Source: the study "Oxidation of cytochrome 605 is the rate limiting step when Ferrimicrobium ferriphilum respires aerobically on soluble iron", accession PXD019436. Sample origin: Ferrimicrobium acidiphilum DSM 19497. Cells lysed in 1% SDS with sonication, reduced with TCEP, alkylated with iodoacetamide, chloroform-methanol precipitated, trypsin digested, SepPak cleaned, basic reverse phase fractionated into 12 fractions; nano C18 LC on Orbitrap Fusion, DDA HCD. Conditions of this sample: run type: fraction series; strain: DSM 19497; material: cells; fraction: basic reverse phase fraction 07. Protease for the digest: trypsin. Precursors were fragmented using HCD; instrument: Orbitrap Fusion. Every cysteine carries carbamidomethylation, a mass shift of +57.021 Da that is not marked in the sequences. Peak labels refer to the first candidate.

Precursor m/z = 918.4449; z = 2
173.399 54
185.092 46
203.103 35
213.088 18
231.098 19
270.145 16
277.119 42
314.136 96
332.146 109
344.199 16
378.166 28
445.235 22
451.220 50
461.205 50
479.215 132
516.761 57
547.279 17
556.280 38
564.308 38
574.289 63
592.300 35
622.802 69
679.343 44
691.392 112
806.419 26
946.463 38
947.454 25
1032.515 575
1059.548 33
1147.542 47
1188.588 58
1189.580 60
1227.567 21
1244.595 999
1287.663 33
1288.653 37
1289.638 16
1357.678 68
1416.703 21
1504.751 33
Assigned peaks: y6+ = 691.392, y7+ +D = 806.419, y9+ +PE = 1032.515, y9++ = 516.761, y10+ +D = 1147.542, y11+ +P = 1244.595, y11++ = 622.802, y12+ +L = 1357.678, y12++ = 679.343, y13+ +F = 1504.751, b2+ +TT = 203.103, b3+ +E = 332.146, b4+ +F = 479.215, b5+ +L = 592.300, y11-NH3+ = 1227.567, b2-H2O+ = 185.092, b3-H2O+ = 314.136, b4-H2O+ = 461.205, b5-H2O+ = 574.289, a4+ = 451.220, a5+ = 564.308, internal PD = 213.088, internal TE = 231.098, internal EF = 277.119, internal TEF = 378.166
Leading candidate: TTEFLPDPEDGQLAFR
Probability correct: 0.99
Modified residues: none
Molecular formula: C82H122N20O28
Error: +0.8 ppm
Protein: TIGR04255 family protein (FEAC_19840, A0A0D8FTJ7)